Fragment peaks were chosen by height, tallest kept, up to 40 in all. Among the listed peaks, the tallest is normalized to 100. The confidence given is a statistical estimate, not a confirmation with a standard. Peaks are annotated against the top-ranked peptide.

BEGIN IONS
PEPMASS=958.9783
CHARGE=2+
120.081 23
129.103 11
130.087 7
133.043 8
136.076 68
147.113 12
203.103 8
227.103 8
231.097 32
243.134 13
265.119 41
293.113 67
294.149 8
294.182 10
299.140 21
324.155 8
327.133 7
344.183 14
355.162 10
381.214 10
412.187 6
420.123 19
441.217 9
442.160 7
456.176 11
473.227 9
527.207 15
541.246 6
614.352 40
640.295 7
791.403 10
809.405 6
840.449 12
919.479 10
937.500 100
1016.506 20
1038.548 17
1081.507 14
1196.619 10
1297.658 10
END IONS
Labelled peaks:
- 937.500: y8
- 614.352: y5
- 231.097: b2
- 120.081: Imm-F
- 1038.548: y9
- 344.183: b3
- 243.134: int(EL)
- 147.113: y1
- 840.449: y7
- 129.103: y1-H2O
- 355.162: int(PEQ)
- 1196.619: y11
- 1297.658: y12
- 473.227: b4
- 203.103: a2
- 324.155: int(PPE)
- 227.103: int(PE)
- 130.087: y1-NH3
Suggested sequence: TELEFTSATPPEPEQLK [0.99]
Mass error: +0.3 ppm | Cleavages seen: 10 of 16 | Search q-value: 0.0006 | Measured neutral mass: 1915.942 Da | Order taken from the database: T1-E2, S7-A8, P11-E12, P13-L16

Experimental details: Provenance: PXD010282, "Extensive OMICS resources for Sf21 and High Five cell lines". Species in the dataset: Spodoptera frugiperda and Trichoplusia ni. Conditions of this sample: strain: Sf21; material: cells; extract: tryptic peptides, high pH reversed-phase prefractionated; method: MaxQuant Andromeda peak list, HCD FTMS. Peptides were generated by digestion with trypsin. Fragments with a clear isotope pattern were recalculated as singly charged ions.